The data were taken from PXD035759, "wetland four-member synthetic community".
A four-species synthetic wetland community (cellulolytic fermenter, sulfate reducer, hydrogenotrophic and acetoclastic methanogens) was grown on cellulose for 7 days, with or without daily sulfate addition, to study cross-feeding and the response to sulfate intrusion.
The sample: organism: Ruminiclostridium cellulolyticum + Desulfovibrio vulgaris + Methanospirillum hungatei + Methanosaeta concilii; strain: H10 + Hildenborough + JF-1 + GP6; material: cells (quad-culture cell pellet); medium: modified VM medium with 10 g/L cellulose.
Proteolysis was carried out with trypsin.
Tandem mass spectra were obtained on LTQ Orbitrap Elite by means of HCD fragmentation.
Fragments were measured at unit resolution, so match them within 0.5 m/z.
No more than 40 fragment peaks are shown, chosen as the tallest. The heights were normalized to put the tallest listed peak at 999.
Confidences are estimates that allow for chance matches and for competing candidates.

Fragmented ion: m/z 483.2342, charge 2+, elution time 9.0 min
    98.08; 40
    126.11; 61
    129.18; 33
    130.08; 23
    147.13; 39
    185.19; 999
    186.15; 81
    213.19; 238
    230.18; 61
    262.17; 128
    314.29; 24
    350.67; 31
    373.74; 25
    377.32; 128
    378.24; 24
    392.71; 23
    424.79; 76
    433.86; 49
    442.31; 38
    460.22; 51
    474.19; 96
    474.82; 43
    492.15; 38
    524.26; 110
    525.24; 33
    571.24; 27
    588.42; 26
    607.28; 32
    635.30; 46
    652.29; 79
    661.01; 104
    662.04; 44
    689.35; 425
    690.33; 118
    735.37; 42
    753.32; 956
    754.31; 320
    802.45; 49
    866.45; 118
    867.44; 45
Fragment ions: 129.18 [y1-H2O], 147.13 [y1], 185.19 [a2], 213.19 [b2], 262.17 [y2], 314.29 [b3], 377.32 [y3 or y6 2+], 433.86 [y7 2+], 442.31 [b4], 474.19 [p-H2O 2+], 524.26 [y4], 525.24 [y4 isotope], 571.24 [b5-H2O], 635.30 [y5-NH3], 652.29 [y5], 735.37 [y6-H2O], 753.32 [y6], 754.31 [y6 isotope], 802.45 [b7-NH3], 866.45 [y7], 867.44 [y7 isotope]
Rank 1: VITQM[+15.9949]DDK - 0.99
PTMs: oxidation on M5
Share of listed intensity explained: 73%
Protein: Protein translocase subunit SecA (secA, B8I1Y5)
Location: 250-257
Residues whose order the peaks leave open: M5-D6